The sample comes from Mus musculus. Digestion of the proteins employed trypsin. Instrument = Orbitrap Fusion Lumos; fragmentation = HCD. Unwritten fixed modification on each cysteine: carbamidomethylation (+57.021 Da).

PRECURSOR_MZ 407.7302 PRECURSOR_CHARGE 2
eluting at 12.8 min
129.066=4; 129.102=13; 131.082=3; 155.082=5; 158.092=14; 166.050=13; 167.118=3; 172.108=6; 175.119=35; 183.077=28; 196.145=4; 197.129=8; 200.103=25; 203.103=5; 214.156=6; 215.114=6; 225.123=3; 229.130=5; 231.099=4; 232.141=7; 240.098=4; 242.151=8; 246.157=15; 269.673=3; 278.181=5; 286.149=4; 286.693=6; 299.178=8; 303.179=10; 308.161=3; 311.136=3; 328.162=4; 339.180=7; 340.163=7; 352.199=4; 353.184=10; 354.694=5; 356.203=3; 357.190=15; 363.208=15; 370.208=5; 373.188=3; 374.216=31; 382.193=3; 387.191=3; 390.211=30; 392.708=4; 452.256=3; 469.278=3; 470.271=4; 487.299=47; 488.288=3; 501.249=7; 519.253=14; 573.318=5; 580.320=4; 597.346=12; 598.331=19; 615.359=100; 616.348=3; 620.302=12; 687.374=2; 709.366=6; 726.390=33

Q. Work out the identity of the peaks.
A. 175.12 [y1+]; 246.16 [y2+]; 374.22 [y3+]; 487.30 [y4+]; 615.36 [y5+]; 200.10 [b2+]; 328.16 [b3+]; 158.09 [y1-NH3+]; 229.13 [y2-NH3+]; 356.20 [y3-H2O+]; 357.19 [y3-NH3+]; 470.27 [y4-NH3+]; 598.33 [y5-NH3+]; 726.39 [y6-NH3+]; 183.08 [b2-NH3+]; 311.14 [b3-NH3+]; 172.11 [a2+]; 214.16 [internal QI-CO]; 242.15 [internal QI]; 370.21 [internal QQI]

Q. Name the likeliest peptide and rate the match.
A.
- AQQIQAR, 0.95

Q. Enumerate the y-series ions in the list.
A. y1, y2, y3, y4 and y5.

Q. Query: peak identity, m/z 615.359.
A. m/z: 615.359 | Ion: y5+ | Description: the last 5 residues (QIQAR), charge 1+

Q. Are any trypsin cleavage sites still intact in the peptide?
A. None.